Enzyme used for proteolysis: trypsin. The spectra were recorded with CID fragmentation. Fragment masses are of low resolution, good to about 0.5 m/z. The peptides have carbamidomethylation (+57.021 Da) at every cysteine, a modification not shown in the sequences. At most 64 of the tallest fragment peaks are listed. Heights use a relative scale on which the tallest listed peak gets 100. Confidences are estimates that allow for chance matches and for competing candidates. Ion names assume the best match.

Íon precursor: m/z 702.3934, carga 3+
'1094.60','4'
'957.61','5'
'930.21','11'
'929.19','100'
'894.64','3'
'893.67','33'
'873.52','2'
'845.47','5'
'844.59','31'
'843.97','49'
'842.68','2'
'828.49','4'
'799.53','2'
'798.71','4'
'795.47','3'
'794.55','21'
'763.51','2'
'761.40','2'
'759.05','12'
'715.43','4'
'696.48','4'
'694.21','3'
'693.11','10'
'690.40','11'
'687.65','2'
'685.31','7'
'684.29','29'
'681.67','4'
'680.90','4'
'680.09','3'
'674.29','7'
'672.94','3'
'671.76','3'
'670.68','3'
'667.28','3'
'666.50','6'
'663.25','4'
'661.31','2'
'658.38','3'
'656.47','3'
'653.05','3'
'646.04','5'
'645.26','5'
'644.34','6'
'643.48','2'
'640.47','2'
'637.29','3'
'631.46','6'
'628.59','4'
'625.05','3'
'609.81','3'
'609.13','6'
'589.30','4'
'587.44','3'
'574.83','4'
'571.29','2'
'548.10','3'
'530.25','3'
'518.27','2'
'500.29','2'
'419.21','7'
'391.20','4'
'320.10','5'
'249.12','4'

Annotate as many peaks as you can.
y18++ 929.19, y16++ 843.97, y17++ 893.67, y8 or b16++ 844.59, y15++ 794.55, y14++ 759.05, b4 419.21, b12++ 631.46, b3 320.10, y9 957.61, y10 1094.60, b6 589.30, b14++ 715.43, b2 249.12, b13++ 680.09, b6-H2O 571.29, b5 518.27

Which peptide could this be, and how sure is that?
TM[Oxidation]AVVAPLVLHLPAEEIASK
Confidence in the match: 0.99
Runners-up: none in contention

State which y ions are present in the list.
y9, y10, y14, y15, y16, y17 and y18.

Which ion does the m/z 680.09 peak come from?
Peak m/z 680.09 -> b13++: the first 13 residues (TMAVVAPLVLHLP), charge 2+.